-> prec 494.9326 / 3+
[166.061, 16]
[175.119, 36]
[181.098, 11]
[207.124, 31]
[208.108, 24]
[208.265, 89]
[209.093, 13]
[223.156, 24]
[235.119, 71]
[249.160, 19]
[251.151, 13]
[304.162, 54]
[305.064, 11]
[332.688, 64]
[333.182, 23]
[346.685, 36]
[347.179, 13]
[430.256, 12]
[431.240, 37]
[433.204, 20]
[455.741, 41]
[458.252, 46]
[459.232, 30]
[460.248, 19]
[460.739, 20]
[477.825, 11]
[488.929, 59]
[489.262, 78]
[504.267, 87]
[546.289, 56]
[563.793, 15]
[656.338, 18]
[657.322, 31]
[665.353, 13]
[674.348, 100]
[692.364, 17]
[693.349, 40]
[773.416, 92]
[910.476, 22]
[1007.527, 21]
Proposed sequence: QPLHPHVQLEER
Confidence: confident
Modifications: none | Calculated mass: 1481.7739 Da | Precursor error: +1.4 ppm | Explained intensity: 79% | Bond coverage: 8 of 11 | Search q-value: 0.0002 | From protein: Lymphocyte activation gene 3 protein (Lag3, Q61790) | Protein positions: 110-121 | Taxon: Mus musculus
Fragment annotation:
175.119  y1
207.124  int(HP-CO)
208.108  b2-H2O
209.093  b2-NH3
223.156  int(LH-CO)
235.119  int(HP)
251.151  int(LH)
304.162  y2
346.685  b6-H2O 2+
347.179  b6-NH3 2+
433.204  y3
455.741  y7 2+
458.252  b4-H2O
459.232  b4-NH3
460.248  b8-H2O 2+
460.739  b8-NH3 2+
488.929  precursor-H2O 3+
489.262  precursor-NH3 3+
504.267  y8 2+
546.289  y4
563.793  y9-H2O 2+
656.338  y5-H2O
657.322  y5-NH3
674.348  y5
692.364  b6-H2O
693.349  b6-NH3
773.416  y6
910.476  y7
1007.527  y8

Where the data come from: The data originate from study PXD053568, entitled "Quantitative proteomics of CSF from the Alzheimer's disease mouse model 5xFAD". The sample is from Mus musculus. The sample: material: cerebrospinal fluid. Enzymatic digestion was performed using trypsin. Which instrument and fragmentation? Q Exactive HF and HCD.